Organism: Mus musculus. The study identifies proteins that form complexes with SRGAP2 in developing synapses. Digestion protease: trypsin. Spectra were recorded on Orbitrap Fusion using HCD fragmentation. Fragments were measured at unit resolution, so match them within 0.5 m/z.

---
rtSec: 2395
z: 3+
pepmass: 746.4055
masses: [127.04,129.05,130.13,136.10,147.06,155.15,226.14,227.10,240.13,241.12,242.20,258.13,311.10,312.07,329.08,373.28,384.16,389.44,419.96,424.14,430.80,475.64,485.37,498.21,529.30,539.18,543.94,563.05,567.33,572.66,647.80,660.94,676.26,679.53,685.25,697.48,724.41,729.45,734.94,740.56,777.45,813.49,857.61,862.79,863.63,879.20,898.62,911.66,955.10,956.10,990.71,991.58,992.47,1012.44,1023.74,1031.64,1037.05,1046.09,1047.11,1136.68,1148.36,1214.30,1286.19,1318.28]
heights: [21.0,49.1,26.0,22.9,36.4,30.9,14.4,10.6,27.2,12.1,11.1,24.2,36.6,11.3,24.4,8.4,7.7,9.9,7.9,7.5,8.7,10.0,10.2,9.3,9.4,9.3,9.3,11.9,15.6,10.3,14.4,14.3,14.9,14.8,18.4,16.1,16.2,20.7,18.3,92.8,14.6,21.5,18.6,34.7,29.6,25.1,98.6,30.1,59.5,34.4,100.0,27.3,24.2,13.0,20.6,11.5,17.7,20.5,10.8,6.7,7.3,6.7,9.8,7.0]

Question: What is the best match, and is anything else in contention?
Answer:
- EQALAVSRNYLSQPRLTYK: almost certain

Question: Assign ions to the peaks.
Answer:
ion	m/z
y_17++	990.71
y_15++	898.62
prec-H2O+++	740.56
y_16++	955.10
y_1-H2O	129.05
b_3-H2O	311.10
y_1	147.06
y_14++	862.79
b_2-H2O	240.13
b_3	329.08
b_2	258.13
immonium Y	136.10
y_13++	813.49
b_15++	857.61
b_18-H2O++	1037.05
y_6	777.45
y_17+++	660.94
b_9++	485.37
y_6++	389.44
b_4-H2O	424.14

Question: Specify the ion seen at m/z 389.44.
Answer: m/z 389.44 is due to y_6++, that is, the last 6 residues (PRLTYK), charge 2+.

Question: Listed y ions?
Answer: y1, y6, y13, y14, y15, y16 and y17.